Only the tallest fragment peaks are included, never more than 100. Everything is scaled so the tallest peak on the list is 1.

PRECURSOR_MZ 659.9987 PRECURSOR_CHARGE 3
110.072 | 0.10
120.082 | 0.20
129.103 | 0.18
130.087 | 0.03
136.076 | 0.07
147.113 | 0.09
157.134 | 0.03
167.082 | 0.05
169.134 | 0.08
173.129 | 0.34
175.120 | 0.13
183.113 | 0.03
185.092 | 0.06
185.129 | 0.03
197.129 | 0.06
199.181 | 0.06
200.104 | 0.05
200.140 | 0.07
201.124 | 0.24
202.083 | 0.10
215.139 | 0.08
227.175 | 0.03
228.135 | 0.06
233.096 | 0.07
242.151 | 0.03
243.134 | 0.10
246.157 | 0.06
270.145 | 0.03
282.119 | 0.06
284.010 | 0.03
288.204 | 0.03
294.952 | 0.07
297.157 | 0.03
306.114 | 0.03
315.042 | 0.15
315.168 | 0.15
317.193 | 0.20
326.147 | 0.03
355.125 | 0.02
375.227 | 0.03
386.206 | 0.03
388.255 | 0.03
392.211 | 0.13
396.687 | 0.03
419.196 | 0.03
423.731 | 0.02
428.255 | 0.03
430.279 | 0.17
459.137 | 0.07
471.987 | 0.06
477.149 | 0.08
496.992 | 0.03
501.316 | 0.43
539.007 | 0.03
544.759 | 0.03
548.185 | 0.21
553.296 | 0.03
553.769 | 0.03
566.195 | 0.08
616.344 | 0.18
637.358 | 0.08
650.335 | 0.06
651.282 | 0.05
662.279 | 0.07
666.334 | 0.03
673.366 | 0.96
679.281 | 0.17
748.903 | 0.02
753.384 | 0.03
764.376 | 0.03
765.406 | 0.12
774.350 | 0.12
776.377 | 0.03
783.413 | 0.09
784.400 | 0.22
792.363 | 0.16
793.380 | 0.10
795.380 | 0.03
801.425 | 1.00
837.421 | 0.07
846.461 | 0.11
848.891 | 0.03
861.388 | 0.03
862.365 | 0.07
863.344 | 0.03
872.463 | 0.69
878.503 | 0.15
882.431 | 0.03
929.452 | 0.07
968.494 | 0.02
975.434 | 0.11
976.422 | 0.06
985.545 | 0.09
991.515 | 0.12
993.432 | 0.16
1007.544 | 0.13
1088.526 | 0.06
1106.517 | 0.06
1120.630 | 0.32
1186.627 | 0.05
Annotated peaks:
mz,ion
175.120,y1 +R
246.157,y2 +A
317.193,y3 +A
430.279,y4 +L
501.316,y5 +A
616.344,y6 +D
673.366,y7 +G
801.425,y8 +Q
872.463,y9 +A
985.545,y10 +L
1186.627,y12 +SN
566.195,b5
679.281,b6 +L
792.363,b7 +L
1106.517,b10 +SNL
783.413,y8-H2O
784.400,y8-NH3
392.211,y8-H2O^2
477.149,b4-H2O
548.185,b5-H2O
774.350,b7-H2O
861.388,b8-H2O
975.434,b9-H2O
976.422,b9-NH3
233.096,a2
651.282,a6
764.376,a7
157.134,int AL-CO
173.129,int LS-CO
183.113,int LS-H2O
185.129,int AL
199.181,int LL-CO
200.104,int AQ
200.140,int NL-CO
201.124,int LS
202.083,int SN
227.175,int LL
228.135,int NL
297.157,int LSN-H2O
306.114,int SM[Oxidation]A
315.168,int LSN
386.206,int SNLA
419.196,int SM[Oxidation]AL
428.255,int LLSN
Rank 1: EMSM[Oxidation]ALLSNLAQGDALAAR - 0.60; alternatively EM[Oxidation]SMALLSNLAQGDALAAR - 0.40
From protein: AT-rich interactive domain-containing protein 1B (ARID1B, Q8NFD5)
Organism: Homo sapiens
Measured neutral mass: 1976.974 Da

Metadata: Sample from Homo sapiens. The proteins had been digested by trypsin. Which fragmentation method? HCD.